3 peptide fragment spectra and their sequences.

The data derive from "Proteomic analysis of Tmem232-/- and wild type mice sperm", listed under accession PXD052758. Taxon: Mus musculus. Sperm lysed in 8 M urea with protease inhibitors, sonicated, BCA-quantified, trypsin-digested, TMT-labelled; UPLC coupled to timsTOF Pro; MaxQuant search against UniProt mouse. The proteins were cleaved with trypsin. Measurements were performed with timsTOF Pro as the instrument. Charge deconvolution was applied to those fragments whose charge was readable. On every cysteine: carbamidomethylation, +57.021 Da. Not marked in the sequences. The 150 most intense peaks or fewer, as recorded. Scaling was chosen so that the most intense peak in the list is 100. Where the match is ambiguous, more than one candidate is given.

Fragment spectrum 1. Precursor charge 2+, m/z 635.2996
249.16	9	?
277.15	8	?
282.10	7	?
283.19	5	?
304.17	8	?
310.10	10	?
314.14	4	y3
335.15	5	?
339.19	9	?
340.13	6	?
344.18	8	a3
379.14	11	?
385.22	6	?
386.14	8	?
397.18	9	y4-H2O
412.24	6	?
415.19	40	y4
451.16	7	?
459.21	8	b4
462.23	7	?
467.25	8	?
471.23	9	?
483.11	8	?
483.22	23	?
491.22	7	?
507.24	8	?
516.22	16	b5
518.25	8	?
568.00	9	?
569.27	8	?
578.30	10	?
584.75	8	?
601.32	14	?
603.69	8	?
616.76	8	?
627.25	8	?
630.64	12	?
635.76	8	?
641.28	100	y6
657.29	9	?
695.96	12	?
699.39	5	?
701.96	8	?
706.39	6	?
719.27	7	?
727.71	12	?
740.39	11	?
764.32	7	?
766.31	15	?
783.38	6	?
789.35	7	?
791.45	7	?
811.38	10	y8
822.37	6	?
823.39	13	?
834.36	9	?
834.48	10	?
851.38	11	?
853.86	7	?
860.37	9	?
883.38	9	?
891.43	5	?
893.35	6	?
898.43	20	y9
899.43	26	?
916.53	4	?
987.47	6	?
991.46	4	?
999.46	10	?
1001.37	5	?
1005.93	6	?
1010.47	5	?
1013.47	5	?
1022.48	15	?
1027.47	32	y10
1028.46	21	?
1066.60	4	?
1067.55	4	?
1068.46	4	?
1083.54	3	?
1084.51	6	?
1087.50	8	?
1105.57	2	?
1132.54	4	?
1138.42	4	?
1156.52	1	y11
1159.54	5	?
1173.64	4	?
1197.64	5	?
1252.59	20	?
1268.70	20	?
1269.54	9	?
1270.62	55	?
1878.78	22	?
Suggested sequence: LEESGLPETHSA - high
Formula: C53H84N14O22; Calculated monoisotopic mass: 1268.5885 Da; Share of listed intensity explained: 25%

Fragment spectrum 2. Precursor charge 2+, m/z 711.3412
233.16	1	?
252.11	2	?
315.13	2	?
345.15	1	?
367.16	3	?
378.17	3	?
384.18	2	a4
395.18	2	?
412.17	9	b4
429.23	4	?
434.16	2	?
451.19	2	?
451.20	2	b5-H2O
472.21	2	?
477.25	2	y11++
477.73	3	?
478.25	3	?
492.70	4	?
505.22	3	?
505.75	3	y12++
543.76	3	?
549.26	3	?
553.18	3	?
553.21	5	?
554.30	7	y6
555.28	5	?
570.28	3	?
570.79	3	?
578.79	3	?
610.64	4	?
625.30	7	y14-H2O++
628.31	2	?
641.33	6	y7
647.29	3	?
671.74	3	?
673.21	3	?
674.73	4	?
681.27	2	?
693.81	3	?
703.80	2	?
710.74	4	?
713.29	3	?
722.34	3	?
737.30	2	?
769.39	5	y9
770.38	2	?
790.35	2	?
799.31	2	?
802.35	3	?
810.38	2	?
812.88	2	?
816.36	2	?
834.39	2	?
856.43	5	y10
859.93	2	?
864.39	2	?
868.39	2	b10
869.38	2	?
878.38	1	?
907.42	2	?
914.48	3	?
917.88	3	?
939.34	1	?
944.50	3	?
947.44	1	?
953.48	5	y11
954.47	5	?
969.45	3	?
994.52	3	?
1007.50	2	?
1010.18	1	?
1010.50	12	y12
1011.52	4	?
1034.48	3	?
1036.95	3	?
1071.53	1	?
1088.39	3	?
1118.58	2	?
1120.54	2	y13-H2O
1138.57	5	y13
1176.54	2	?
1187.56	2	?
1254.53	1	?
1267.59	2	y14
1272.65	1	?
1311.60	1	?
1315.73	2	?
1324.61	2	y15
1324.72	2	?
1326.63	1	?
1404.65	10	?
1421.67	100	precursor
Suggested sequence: PGEQGPSGASGPAGPR - high
Formula: C58H92N20O22; Calculated monoisotopic mass: 1420.6695 Da; Share of listed intensity explained: 48%

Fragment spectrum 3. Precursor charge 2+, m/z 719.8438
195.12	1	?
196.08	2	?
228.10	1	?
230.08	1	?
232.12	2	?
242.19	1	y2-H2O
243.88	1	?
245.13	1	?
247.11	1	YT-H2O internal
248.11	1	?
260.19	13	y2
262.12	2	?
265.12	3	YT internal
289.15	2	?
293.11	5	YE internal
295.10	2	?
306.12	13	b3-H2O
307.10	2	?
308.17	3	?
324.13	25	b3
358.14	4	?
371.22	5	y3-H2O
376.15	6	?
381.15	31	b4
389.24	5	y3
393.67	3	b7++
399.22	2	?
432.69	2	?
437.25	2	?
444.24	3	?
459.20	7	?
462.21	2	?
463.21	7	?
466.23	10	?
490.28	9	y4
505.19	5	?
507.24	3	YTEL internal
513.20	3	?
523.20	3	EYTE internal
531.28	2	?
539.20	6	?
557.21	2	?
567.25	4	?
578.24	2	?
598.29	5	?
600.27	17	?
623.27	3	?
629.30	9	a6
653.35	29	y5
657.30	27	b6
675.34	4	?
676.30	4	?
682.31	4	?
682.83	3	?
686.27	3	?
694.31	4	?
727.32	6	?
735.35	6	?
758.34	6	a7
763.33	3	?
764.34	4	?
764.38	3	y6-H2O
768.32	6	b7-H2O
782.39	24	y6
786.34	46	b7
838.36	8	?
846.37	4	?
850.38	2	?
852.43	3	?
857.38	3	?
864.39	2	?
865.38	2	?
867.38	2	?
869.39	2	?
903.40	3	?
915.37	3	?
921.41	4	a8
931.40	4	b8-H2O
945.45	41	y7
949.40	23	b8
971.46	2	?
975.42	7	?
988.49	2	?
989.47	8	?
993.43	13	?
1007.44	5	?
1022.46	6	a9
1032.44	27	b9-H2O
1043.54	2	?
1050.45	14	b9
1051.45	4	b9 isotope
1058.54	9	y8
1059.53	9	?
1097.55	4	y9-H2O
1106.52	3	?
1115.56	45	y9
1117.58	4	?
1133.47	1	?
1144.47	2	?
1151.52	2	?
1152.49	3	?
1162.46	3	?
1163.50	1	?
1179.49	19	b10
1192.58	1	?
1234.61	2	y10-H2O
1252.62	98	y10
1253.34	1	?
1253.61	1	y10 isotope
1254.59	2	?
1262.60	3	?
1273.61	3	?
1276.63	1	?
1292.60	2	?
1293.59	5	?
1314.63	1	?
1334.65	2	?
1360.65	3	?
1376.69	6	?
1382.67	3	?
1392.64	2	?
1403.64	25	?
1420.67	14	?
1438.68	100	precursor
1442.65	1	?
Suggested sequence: GEHGLYEYTELK - high
Formula: C65H95N15O22; Calculated monoisotopic mass: 1437.6776 Da; Share of listed intensity explained: 67%